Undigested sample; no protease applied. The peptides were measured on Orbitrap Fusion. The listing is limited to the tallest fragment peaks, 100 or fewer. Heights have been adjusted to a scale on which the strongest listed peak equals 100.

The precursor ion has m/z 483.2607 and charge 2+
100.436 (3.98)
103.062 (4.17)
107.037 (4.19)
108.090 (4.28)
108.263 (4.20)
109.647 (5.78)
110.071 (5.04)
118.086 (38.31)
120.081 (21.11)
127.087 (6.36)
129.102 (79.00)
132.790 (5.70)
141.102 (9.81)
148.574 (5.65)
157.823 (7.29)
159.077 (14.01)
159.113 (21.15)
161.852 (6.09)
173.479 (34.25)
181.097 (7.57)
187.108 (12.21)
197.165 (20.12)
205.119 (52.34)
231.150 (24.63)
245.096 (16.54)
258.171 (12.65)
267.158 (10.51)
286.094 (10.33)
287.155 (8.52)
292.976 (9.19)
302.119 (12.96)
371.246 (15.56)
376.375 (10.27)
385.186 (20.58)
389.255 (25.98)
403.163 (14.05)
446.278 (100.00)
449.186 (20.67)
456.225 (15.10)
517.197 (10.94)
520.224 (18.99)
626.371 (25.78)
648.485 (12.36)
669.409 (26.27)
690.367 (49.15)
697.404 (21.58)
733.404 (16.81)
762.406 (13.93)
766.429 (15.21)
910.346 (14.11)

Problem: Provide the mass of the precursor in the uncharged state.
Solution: In daltons, 964.507, from (m/z − 1.00728) × 2.

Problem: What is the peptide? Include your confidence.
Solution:
1. KIFGPM[Oxidation]ASV | near certain

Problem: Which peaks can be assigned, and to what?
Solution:
- 118.086: y1
- 205.119: y2
- 389.255: b3
- 446.278: b4
- 690.367: b6
- 187.108: y2-H2O
- 371.246: b3-H2O
- 626.371: b6-CH4SO
- 697.404: b7-CH4SO
- 302.119: int GPM[Oxidation]
- 403.163: int PM[Oxidation]AS
- 449.186: int FGPM[Oxidation]
- 120.081: immonium F

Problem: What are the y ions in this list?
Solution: y1 and y2.

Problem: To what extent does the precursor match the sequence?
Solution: Using the theoretical m/z of 483.2599, one obtains an error of +1.7 ppm.